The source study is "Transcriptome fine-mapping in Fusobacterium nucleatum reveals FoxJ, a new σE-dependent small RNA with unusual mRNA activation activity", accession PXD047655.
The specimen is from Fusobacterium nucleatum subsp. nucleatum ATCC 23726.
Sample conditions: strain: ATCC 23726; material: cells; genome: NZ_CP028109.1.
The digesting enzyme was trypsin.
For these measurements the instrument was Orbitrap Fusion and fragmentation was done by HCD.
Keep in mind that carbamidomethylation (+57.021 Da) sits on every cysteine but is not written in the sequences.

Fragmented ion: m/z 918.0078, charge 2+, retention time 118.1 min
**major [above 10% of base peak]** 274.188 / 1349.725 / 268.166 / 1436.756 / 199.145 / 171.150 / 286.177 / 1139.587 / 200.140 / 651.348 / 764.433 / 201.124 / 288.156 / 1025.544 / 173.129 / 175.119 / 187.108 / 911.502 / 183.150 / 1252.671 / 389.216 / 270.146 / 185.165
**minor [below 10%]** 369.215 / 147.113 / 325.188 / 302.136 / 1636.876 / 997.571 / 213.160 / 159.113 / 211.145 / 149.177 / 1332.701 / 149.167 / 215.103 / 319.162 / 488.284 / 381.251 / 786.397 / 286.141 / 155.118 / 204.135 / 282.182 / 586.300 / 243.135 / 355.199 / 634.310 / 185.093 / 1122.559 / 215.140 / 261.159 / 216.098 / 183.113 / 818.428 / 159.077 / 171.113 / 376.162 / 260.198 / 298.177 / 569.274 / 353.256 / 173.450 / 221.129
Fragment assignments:
ion	m/z
y1 +R	175.119
y2 +V	274.188
y3 +D	389.216
y4 +V	488.284
y5 +Y	651.348
y6 +L	764.433
y7 +F	911.502
y8 +N	1025.544
y9 +N	1139.587
y10 +L	1252.671
y11 +P	1349.725
y12 +S	1436.756
y14 +SI	1636.876
b2 +VV	199.145
b3 +S	286.177
y9-NH3	1122.559
y11-NH3	1332.701
b3-H2O	268.166
b4-H2O	381.251
a2	171.150
internal-VS-CO	159.113
internal-SI-CO	173.129
internal-SI-H2O	183.113
internal-PL-CO	183.150
internal-SP	185.093
internal-VS	187.108
internal-SI	201.124
internal-PL	211.145
internal-VD	215.103
internal-FL	261.159
internal-SIS-H2O	270.146
internal-SIS	288.156
internal-ISP	298.177
internal-PLN	325.188
internal-NNF	376.162
internal-PLNNF	586.300
Peptide matches:
1. VVSISPLNNFLYVDVR | secure, 99%
Modified residues: none
Theoretical neutral mass: 1833.9989 Da
Precursor mass error: +1.2 ppm
Matched intensity: 78%
Bond coverage: 14 of 15
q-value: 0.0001
Observed mass: 1834.001 Da
Residues the ladder does not order: none